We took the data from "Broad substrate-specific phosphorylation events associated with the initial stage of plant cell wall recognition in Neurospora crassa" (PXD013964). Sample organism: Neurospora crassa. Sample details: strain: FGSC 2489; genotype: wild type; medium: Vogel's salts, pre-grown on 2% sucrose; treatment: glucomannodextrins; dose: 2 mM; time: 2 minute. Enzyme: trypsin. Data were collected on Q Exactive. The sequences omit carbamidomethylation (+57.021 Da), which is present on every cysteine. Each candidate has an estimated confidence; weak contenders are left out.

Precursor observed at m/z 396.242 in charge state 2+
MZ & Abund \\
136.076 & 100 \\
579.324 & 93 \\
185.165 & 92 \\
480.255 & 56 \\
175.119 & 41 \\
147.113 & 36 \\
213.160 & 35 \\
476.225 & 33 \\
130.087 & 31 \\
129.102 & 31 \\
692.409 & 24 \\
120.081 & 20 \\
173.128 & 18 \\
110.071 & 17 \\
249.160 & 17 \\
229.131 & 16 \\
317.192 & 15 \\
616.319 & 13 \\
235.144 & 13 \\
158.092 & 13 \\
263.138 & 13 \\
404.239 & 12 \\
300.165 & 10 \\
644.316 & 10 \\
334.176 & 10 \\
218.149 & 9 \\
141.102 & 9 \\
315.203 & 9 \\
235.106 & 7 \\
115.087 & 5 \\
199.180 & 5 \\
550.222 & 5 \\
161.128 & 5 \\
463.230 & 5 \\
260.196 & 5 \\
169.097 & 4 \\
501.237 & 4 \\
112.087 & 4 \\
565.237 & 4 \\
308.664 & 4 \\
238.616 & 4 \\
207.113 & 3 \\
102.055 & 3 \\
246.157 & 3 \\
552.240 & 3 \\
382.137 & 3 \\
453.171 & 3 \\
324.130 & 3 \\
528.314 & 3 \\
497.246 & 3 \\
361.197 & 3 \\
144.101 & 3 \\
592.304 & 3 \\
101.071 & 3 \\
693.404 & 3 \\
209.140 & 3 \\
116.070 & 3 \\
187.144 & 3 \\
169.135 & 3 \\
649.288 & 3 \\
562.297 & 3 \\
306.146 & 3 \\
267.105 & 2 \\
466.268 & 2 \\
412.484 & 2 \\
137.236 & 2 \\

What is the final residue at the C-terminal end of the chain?
Arginine (R)

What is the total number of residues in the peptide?
The peptide is 7 residues long.

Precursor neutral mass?
Computed: 790.469 Da. Method: (m/z − 1.00728) × 2.

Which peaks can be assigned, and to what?
112.087 (immonium R-NH3) | 136.076 (immonium Y) | 158.092 (y_1-NH3) | 175.119 (y_1) | 185.165 (a_2) | 207.113 (internal-YA-CO) | 213.160 (b_2) | 229.131 (y_2-NH3) | 235.106 (internal-YA) | 235.144 (internal-VY-CO) | 246.157 (y_2) | 263.138 (internal-VY) | 300.165 (y_3-NH3) | 306.146 (internal-YAA) | 317.192 (y_3) | 334.176 (internal-VYA) | 463.230 (y_4-NH3) | 480.255 (y_4) | 528.314 (b_5-H2O) | 562.297 (y_5-NH3) | 579.324 (y_5) | 692.409 (y_6)

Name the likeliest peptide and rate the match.
VLVYAAR
Conf.: confident